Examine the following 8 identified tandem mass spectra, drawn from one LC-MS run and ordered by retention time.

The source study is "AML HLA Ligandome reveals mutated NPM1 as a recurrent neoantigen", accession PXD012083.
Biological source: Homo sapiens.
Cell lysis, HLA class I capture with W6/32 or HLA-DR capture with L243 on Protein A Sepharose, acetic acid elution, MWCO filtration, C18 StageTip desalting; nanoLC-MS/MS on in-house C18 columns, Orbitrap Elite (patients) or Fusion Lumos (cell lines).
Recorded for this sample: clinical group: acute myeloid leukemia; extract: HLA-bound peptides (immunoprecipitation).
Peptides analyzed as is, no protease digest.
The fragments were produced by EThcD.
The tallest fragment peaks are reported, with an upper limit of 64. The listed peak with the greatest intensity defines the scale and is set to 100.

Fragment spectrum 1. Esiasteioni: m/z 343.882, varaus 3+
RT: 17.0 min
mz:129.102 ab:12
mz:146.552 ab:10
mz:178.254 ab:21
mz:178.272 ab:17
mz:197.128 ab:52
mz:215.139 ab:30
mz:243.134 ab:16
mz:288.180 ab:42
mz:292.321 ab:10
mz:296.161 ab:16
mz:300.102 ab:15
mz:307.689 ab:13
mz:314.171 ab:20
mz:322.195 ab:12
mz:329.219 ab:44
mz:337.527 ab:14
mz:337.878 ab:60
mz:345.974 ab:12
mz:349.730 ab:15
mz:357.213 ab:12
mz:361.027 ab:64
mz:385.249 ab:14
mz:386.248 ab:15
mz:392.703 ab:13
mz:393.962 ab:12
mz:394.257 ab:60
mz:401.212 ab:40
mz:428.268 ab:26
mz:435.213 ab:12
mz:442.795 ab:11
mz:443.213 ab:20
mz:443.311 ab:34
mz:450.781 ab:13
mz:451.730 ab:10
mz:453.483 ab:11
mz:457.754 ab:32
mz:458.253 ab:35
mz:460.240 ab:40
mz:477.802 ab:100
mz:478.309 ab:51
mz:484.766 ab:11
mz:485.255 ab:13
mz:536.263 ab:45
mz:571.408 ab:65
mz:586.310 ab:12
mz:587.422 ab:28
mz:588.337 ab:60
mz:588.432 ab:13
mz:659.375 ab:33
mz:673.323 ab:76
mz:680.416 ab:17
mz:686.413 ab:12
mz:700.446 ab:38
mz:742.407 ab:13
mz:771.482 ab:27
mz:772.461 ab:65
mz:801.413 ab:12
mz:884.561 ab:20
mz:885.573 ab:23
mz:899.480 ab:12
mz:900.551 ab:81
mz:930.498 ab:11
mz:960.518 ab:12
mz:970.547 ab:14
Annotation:
m/z 587.422: y5
m/z 394.257: y7++
m/z 443.311: z4
m/z 571.408: z5
m/z 700.446: z6
m/z 771.482: z7
m/z 386.248: z7++
m/z 884.561: z8
m/z 442.795: z8++
m/z 243.134: b2
m/z 314.171: b3
m/z 443.213: b4
m/z 460.240: c4
m/z 588.337: c5
m/z 659.375: c6
m/z 772.461: c7
m/z 900.551: c8
m/z 450.781: c8++
m/z 129.102: y1-H2O
m/z 349.730: y6-H2O++
m/z 385.249: y7-H2O++
m/z 885.573: z8+H
m/z 296.161: b3-H2O
m/z 215.139: a2
m/z 337.878: parent-H2O+++
Match: EIAEKALKK
Assignment confidence: 99%
Elemental formula: C46H84N12O14
Calculated mass: 1028.6230 Da
Bonds covered: 8 of 8
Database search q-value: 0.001
Precursor neutral mass: 1028.624 Da

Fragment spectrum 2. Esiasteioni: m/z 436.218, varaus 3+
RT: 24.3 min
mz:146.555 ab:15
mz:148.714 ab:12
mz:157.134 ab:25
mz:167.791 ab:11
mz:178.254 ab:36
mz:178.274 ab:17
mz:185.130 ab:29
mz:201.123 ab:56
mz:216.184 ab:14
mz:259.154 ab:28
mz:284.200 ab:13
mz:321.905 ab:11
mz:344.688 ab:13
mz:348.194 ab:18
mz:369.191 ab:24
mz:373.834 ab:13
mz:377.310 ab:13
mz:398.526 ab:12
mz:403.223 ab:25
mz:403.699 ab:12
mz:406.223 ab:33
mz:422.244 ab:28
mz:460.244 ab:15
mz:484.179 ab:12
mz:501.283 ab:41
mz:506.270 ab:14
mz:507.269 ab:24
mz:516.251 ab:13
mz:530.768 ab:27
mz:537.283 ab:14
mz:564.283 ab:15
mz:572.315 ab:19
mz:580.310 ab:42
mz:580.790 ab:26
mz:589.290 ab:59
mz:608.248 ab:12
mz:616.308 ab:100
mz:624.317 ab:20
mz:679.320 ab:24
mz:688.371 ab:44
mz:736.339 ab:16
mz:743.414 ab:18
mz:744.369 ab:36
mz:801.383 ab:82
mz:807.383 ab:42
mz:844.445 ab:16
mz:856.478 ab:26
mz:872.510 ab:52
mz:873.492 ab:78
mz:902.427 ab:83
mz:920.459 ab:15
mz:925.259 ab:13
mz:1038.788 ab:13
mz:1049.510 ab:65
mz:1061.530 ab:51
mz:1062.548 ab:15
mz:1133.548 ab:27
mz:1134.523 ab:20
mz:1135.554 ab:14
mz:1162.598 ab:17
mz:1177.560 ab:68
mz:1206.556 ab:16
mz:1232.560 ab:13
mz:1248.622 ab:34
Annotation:
m/z 422.244: y3
m/z 580.310: y5
m/z 920.459: y9
m/z 259.154: z2
m/z 406.223: z3
m/z 507.269: z4
m/z 564.283: z5
m/z 679.320: z6
m/z 736.339: z7
m/z 807.383: z8
m/z 530.768: z10++
m/z 501.283: c4
m/z 572.315: c5
m/z 744.369: c7
m/z 801.383: c8
m/z 902.427: c9
m/z 1049.510: c10
m/z 1177.560: c11
m/z 589.290: c11++
m/z 506.270: y4-NH3
m/z 580.790: y11-NH3++
m/z 1162.598: z11+H
m/z 369.191: b3-H2O
m/z 537.283: b5-H2O
Match: ETRPAGDGTFQK
Assignment confidence: 99%
Elemental formula: C55H87N17O20
Calculated mass: 1305.6313 Da
Bonds covered: 10 of 11
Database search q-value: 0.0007
Precursor neutral mass: 1305.632 Da

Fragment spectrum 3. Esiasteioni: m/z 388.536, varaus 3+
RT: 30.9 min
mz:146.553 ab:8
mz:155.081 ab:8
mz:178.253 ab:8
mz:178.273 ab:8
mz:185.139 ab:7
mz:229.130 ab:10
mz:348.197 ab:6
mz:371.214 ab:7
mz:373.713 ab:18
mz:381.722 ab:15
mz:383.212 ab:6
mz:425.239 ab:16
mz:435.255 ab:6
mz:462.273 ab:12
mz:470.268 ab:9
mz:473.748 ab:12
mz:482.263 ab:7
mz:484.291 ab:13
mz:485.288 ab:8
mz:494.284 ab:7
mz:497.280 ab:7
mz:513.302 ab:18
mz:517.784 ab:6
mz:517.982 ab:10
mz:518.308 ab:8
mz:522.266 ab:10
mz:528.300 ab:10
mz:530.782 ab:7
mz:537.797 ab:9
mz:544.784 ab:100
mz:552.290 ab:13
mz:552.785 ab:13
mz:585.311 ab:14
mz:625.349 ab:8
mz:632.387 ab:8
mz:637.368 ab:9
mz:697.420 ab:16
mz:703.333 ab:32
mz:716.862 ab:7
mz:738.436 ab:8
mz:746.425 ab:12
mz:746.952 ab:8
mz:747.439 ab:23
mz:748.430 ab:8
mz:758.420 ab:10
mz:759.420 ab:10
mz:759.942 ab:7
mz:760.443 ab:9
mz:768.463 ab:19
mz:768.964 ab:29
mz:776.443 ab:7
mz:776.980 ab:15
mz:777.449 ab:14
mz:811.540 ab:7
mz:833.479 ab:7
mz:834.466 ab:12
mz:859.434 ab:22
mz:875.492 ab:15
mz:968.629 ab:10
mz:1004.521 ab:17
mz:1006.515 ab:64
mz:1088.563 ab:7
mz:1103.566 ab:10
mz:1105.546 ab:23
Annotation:
m/z 381.722: y6++
m/z 425.239: y7++
m/z 482.263: y8++
m/z 517.784: y9++
m/z 462.273: z3
m/z 632.387: z5
m/z 746.425: z6
m/z 373.713: z6++
m/z 703.333: c7
m/z 859.434: c8
m/z 1006.515: c9
m/z 473.748: y8-NH3++
m/z 834.466: z7+H
Match: EANSNAVRFR
Assignment confidence: 99%
Elemental formula: C48H78N18O16
Calculated mass: 1162.5843 Da
Bonds covered: 8 of 9
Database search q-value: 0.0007
Precursor neutral mass: 1162.586 Da

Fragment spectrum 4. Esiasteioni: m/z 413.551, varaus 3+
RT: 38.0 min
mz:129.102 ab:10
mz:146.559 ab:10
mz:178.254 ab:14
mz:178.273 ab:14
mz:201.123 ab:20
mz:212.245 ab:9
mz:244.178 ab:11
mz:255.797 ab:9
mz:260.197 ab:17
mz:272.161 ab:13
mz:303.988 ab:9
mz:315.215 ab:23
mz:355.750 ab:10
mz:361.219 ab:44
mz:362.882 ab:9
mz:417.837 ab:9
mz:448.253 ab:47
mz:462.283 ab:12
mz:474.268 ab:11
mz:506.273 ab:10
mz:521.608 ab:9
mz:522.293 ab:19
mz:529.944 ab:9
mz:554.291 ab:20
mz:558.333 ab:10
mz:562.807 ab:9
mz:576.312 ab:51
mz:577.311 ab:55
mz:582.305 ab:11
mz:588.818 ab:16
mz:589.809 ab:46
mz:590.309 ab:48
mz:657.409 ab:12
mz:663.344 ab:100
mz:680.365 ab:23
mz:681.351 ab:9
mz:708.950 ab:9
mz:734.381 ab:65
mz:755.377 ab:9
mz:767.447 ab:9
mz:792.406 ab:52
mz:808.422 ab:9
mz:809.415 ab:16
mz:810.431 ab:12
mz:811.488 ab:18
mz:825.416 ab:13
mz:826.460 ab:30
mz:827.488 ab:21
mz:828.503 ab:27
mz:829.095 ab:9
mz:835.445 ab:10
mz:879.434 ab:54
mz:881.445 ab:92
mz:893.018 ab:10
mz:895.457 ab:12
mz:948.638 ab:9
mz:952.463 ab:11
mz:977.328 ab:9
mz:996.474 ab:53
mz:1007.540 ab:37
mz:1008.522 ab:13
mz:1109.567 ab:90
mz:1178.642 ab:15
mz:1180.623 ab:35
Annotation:
m/z 260.197: y2
m/z 522.293: y4
m/z 680.365: y6
m/z 808.422: y7
m/z 895.457: y8
m/z 562.807: y10++
m/z 244.178: z2
m/z 506.273: z4
m/z 577.311: z5
m/z 792.406: z7
m/z 879.434: z8
m/z 1007.540: z9
m/z 361.219: c3
m/z 448.253: c4
m/z 576.312: c5
m/z 663.344: c6
m/z 734.381: c7
m/z 881.445: c8
m/z 996.474: c9
m/z 1109.567: c10
m/z 129.102: y1-H2O
m/z 554.291: y10-NH3++
Match: NTKSQSAFDLK
Assignment confidence: 99%
Elemental formula: C53H87N15O19
Calculated mass: 1237.6303 Da
Bonds covered: 10 of 10
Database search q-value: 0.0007
Precursor neutral mass: 1237.631 Da

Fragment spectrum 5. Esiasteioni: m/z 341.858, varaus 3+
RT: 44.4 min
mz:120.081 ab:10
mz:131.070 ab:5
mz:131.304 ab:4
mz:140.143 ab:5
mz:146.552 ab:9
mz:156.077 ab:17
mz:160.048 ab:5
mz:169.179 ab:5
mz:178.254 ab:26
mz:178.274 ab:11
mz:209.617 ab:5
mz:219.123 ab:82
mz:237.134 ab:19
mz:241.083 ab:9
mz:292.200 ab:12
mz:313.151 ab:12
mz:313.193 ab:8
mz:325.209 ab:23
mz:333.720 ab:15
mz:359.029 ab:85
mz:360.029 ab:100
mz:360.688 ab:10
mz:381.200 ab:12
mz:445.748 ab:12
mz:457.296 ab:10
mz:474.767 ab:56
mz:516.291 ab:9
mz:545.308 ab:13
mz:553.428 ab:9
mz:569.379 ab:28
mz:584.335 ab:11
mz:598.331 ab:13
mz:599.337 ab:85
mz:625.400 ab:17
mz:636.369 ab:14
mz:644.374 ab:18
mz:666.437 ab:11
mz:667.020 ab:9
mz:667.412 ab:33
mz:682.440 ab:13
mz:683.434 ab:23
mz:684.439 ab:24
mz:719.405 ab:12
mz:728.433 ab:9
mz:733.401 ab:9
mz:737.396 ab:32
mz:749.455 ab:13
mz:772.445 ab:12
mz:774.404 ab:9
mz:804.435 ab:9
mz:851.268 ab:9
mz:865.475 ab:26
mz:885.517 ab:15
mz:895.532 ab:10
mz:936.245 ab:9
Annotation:
m/z 156.077: y1
m/z 381.200: z4
m/z 636.369: z6
m/z 749.455: z7
m/z 545.308: c4
m/z 644.374: c5
m/z 885.517: c8
m/z 241.083: b2-H2O
m/z 737.396: b7-H2O
Match: EELRVAGIH
Assignment confidence: 90%
Elemental formula: C44H74N14O14
Calculated mass: 1022.5509 Da
Bonds covered: 5 of 8
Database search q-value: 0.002
Precursor neutral mass: 1022.552 Da

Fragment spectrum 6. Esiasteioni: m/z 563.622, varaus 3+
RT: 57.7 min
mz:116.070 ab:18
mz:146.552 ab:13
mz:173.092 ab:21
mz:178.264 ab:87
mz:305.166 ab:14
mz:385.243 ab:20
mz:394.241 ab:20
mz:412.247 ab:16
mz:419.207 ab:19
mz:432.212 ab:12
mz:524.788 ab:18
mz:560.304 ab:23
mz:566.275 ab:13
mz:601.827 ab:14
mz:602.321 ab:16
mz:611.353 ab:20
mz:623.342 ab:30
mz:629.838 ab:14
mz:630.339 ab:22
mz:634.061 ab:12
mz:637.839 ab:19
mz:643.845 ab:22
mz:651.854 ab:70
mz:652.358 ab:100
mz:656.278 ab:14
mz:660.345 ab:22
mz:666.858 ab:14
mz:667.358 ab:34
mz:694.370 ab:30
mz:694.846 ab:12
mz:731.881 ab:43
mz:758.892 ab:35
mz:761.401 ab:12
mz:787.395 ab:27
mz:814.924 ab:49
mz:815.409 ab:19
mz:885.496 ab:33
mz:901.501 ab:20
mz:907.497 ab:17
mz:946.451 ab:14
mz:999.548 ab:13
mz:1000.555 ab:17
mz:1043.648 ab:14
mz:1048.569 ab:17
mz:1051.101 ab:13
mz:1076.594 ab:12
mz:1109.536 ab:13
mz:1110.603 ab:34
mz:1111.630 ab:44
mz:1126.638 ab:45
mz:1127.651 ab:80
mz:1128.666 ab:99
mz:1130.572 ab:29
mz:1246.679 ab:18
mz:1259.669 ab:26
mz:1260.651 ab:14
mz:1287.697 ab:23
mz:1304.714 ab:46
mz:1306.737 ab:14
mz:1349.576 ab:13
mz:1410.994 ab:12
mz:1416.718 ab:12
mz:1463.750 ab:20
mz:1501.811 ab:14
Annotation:
m/z 116.070: y1
m/z 173.092: y2
m/z 637.839: y13++
m/z 946.451: z10
m/z 1130.572: z12
m/z 629.838: z13++
m/z 758.892: b15++
m/z 787.395: b16++
m/z 432.212: c4
m/z 560.304: c5
m/z 907.497: c8
m/z 1246.679: c12
m/z 667.358: c13++
m/z 731.881: c14++
m/z 1259.669: z13+H
m/z 1000.555: b9-H2O
m/z 630.339: z13++ iso1
Match: DGLEKAIYKGPGSEAGP
Assignment confidence: 99%
Elemental formula: C74H117N19O26
Calculated mass: 1687.8417 Da
Bonds covered: 9 of 16
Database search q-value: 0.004
Precursor neutral mass: 1687.844 Da

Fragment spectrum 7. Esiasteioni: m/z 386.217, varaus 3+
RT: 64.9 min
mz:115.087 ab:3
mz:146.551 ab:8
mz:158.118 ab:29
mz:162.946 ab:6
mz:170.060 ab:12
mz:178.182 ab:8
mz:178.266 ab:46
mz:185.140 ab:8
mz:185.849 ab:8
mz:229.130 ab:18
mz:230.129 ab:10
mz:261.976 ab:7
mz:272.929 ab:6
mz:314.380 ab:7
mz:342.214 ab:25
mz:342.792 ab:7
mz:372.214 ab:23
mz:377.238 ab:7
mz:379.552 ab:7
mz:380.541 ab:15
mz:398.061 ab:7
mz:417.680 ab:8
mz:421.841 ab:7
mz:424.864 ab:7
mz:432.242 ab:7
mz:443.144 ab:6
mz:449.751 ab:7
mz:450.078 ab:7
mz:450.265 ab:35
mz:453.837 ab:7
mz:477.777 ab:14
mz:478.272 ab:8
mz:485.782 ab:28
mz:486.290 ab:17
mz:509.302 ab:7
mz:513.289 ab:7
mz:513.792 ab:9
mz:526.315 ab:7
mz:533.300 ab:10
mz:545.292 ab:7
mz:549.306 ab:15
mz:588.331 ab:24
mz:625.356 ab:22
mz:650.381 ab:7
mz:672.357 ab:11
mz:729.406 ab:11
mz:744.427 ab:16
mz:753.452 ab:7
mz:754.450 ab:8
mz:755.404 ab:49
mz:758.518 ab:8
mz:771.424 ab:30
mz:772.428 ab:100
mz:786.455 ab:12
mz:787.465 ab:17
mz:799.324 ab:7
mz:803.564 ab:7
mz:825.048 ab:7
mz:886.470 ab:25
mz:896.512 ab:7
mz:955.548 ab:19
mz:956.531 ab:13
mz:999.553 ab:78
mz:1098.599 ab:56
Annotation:
m/z 549.306: y4
m/z 450.265: y7++
m/z 485.782: y8++
m/z 533.300: z4
m/z 786.455: z6
m/z 477.777: z8++
m/z 755.404: b6
m/z 625.356: c5
m/z 772.428: c6
m/z 886.470: c7
m/z 999.553: c8
m/z 955.548: z8+H
m/z 771.424: c6-H
m/z 230.129: a2
m/z 380.541: parent-NH3+++
Match: WAPRPFNLR
Assignment confidence: 99%
Elemental formula: C55H81N17O11
Calculated mass: 1155.6301 Da
Bonds covered: 7 of 8
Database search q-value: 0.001
Precursor neutral mass: 1155.629 Da

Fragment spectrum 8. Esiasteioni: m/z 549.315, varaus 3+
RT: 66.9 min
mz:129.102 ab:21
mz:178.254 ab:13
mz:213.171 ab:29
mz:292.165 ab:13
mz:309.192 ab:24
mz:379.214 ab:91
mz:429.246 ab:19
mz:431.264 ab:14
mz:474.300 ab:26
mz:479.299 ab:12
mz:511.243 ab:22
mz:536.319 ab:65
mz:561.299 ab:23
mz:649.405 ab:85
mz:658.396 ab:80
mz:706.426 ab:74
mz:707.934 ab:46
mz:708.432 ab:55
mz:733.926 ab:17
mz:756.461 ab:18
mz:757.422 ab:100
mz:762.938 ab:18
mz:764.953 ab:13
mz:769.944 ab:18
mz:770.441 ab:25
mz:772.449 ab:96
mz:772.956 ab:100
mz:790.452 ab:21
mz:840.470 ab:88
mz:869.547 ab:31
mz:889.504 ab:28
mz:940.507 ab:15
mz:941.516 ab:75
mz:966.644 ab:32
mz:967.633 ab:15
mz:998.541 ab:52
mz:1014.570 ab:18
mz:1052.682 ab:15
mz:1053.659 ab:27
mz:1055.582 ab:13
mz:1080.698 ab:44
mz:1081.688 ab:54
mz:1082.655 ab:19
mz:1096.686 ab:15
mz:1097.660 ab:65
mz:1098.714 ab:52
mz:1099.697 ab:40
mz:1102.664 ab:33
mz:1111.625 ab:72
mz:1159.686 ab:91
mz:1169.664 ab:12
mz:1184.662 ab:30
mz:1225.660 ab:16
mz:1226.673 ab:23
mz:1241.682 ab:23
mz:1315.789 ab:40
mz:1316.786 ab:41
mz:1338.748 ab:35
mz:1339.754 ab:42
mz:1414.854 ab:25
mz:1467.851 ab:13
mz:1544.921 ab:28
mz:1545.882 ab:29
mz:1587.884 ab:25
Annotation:
m/z 561.299: y5
m/z 757.422: y7
m/z 379.214: y7++
m/z 1184.662: y12
m/z 1241.682: y13
m/z 840.470: z8
m/z 941.516: z9
m/z 998.541: z10
m/z 1111.625: z11
m/z 1225.660: z13
m/z 1338.748: z14
m/z 733.926: z15++
m/z 292.165: b2
m/z 790.452: b8
m/z 309.192: c2
m/z 479.299: c4
m/z 536.319: c5
m/z 649.405: c6
m/z 706.426: c7
m/z 1102.664: c11
m/z 1159.686: c12
m/z 1315.789: c13
m/z 658.396: c13++
m/z 1414.854: c14
m/z 707.934: c14++
m/z 772.449: c15++
m/z 940.507: y9-NH3
m/z 1226.673: z13+H
m/z 1339.754: z14+H
m/z 1467.851: z15+H
m/z 708.432: c14++ iso1
m/z 772.956: c15++ iso1
m/z 1316.786: c13 iso1
Match: YKIGGIGTVPVGRVET
Assignment confidence: 99%
Elemental formula: C74H124N20O22
Calculated mass: 1644.9199 Da
Bonds covered: 14 of 15
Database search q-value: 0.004
Precursor neutral mass: 1644.923 Da